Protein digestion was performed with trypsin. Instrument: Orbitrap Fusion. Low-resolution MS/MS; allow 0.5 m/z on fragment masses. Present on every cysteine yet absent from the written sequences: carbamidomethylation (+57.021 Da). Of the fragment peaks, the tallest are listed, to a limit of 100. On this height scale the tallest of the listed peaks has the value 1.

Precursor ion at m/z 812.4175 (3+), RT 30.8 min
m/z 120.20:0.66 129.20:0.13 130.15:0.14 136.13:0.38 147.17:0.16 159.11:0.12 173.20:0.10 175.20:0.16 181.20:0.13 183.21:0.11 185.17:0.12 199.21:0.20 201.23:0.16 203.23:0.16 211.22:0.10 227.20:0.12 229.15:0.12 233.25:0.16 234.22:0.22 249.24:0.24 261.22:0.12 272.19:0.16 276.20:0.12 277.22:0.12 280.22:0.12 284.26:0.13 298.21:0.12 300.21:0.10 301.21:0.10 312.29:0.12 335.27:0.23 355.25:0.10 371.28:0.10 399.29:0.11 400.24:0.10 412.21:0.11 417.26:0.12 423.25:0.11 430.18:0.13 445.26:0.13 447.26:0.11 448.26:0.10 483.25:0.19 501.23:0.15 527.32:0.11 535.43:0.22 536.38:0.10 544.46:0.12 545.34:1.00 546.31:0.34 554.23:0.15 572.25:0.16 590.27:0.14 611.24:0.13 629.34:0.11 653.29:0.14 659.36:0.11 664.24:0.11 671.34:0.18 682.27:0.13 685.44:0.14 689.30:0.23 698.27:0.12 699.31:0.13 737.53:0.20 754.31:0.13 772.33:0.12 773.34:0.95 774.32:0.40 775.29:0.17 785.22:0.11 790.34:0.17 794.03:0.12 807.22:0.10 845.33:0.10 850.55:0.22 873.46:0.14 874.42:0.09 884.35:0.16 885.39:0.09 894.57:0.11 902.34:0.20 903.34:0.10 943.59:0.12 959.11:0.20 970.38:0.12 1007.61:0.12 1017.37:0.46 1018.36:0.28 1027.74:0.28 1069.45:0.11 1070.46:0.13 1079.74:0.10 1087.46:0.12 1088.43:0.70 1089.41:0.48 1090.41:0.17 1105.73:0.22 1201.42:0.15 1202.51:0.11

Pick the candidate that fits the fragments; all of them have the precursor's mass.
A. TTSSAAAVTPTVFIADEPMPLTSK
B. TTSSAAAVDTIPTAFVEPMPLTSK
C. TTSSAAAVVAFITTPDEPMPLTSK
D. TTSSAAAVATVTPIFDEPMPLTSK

TTSSAAAVTPTVFIADEPMPLTSK, choice A. Count the b and y ions that match: 19 for A, 14 for B, 13 for C and 13 for D.

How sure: 0.99
Annotation:
* 147.17 = y1+
* 234.22 = y2+
* 335.27 = y3+
* 545.34 = y5+
* 773.34 = y7+
* 902.34 = y8+
* 1017.37 = y9+
* 1088.43 = y10+
* 1201.42 = y11+
* 959.11 = y18++
* 590.27 = b7+
* 689.30 = b8+
* 790.34 = b9+
* 1087.46 = b12+
* 544.46 = b12++
* 527.32 = y5-H2O+
* 501.23 = b6-H2O+
* 572.25 = b7-H2O+
* 671.34 = b8-H2O+
* 772.33 = b9-H2O+
* 430.18 = b5-H2O+ or y4-H2O+
* 120.20 = imm. F
* 546.31 = y5+ M+1
* 774.32 = y7+ M+1
* 903.34 = y8+ M+1
* 1018.36 = y9+ M+1
* 1089.41 = y10+ M+1
* 1202.51 = y11+ M+1